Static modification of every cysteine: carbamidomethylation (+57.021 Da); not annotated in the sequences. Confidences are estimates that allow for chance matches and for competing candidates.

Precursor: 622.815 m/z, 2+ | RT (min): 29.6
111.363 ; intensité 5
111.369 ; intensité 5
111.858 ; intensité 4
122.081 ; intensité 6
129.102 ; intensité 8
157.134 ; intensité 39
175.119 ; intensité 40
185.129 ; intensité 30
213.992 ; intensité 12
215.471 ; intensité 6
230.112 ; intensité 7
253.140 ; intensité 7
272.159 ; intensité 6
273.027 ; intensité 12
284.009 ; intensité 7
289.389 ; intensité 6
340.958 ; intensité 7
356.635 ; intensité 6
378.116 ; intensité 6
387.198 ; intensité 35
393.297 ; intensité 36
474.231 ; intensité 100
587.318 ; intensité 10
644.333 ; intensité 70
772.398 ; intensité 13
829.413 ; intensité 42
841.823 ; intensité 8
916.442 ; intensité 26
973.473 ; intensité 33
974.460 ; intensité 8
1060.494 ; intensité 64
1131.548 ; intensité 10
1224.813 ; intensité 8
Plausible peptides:
1. LASGSGQGLSPDR (confident)
Modifications: none | Elemental formula: C50H85N17O20 | Monoisotopic mass: 1243.6157 Da | Intensity explained: 76% | From protein: Radial spoke head protein 9 homolog (RSPH9, Q9H1X1) | Location: 12-24 | Measured neutral mass: 1243.615 Da
Annotated peaks:
mz,ion
175.119,y1 +R
387.198,y3 +PD
474.231,y4 +S
587.318,y5 +L
644.333,y6 +G
772.398,y7 +Q
829.413,y8 +G
916.442,y9 +S
973.473,y10 +G
1060.494,y11 +S
1131.548,y12 +A
185.129,b2 +LA
272.159,b3 +S
157.134,a2

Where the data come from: The sample originates from Homo sapiens. Fragmentation method: HCD.